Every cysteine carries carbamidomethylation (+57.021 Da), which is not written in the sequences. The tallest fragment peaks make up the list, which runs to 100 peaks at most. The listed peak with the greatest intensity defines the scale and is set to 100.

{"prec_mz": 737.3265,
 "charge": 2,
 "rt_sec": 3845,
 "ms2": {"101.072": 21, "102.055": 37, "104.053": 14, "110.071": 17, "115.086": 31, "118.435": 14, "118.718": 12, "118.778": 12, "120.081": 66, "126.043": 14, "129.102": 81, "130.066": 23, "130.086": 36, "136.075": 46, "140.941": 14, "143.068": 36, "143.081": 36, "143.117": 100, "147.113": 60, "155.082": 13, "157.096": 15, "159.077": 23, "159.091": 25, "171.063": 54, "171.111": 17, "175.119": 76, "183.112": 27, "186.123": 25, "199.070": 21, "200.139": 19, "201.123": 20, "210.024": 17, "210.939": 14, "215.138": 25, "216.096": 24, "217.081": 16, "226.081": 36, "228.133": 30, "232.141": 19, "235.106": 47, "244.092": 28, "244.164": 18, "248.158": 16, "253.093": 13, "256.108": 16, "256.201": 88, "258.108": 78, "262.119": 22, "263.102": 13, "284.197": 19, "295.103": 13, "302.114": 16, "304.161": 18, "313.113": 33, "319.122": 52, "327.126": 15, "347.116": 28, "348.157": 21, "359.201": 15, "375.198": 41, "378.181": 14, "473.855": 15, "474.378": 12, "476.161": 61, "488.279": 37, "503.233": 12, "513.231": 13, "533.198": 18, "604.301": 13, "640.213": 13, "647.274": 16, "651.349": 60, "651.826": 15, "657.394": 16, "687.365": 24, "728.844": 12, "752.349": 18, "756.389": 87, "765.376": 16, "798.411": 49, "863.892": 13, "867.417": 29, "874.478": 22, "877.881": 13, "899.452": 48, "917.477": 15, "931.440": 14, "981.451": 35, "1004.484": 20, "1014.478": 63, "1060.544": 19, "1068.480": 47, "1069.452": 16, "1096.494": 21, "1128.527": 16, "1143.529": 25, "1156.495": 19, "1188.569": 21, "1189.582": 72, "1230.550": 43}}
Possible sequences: {"ENSEDTFYLAER": 0.99}
Calculated monoisotopic mass: 1472.6420 Da
Mass error: -2.4 ppm
Explained intensity: 25%
Backbone bonds with an ion: 10 of 11
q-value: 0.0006
Observed mass: 1472.638 Da
Order not shown by the fragments: E1-N2
Labelled peaks: 175.119 (y1) | 304.161 (y2) | 375.198 (y3) | 488.279 (y4) | 651.349 (y5) | 798.411 (y6) | 899.452 (y7) | 1014.478 (y8) | 1143.529 (y9) | 1230.550 (y10) | 244.092 (b2) | 226.081 (b2-H2O) | 313.113 (b3-H2O) | 102.055 (a1) | 216.096 (a2) | 120.081 (imm. F) | 136.075 (imm. Y)

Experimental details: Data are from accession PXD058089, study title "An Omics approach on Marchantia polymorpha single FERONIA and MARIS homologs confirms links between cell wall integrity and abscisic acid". The sample analysed here came from Marchantia polymorpha. Cleavage enzyme: trypsin. Setup: Q Exactive Plus, HCD.